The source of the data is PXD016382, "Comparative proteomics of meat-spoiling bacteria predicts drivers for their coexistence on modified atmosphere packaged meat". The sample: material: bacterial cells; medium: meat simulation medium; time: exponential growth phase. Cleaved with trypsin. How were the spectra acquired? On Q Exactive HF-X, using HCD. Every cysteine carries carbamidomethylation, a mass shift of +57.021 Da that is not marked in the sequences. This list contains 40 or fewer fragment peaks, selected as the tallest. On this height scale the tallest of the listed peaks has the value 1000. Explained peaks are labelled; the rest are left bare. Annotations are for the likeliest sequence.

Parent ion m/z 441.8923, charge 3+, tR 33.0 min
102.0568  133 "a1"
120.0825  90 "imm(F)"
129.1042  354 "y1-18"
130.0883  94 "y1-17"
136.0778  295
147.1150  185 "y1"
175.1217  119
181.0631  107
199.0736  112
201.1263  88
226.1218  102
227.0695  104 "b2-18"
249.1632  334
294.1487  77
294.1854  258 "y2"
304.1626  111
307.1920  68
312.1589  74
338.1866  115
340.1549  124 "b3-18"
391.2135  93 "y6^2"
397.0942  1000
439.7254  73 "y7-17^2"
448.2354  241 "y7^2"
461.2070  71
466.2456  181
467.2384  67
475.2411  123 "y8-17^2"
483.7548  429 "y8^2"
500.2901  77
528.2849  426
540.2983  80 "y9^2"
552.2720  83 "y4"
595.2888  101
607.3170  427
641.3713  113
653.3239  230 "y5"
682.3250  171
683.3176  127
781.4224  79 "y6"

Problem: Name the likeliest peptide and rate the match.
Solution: EDLANKTEEFK
How sure: 0.99

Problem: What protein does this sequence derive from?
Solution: YtxH domain-containing protein (RAK27_06805, A0AAW9K207, Carnobacterium maltaromaticum), residues 35 to 45.

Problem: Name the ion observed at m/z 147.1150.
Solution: mz=147.1150; ion=y1; description=the last residue (K), charge 1+

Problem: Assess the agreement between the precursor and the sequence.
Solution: Theoretical m/z 441.8857; mass error +14.8 ppm.